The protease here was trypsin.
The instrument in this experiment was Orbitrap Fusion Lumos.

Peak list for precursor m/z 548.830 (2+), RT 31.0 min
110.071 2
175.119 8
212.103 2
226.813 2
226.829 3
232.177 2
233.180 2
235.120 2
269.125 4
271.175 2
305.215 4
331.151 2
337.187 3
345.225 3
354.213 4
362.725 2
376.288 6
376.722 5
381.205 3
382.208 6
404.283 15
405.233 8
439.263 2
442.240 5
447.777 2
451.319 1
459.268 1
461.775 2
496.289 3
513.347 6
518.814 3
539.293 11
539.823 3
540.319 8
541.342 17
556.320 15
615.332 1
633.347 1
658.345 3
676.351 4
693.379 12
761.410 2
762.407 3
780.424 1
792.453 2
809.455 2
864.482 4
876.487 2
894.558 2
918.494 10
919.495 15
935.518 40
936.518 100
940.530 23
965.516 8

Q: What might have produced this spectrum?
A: [+304.2071]-VHPNGIR (99%)

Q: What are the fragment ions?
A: 175.119 y1, 345.225 y3, 459.268 y4, 556.320 y5, 693.379 y6, 404.283 b1, 541.342 b2, 376.722 b4^2, 809.455 b5, 405.233 b5^2, 461.775 b6^2, 271.175 y2-NH3, 442.240 y4-NH3, 539.293 y5-NH3, 676.351 y6-NH3, 376.288 a1, 513.347 a2, 539.823 precursor-H2O^2, 540.319 precursor-NH3^2, 269.125 int PNG, 382.208 int PNGI, 110.071 imm. H, 305.215 intact tag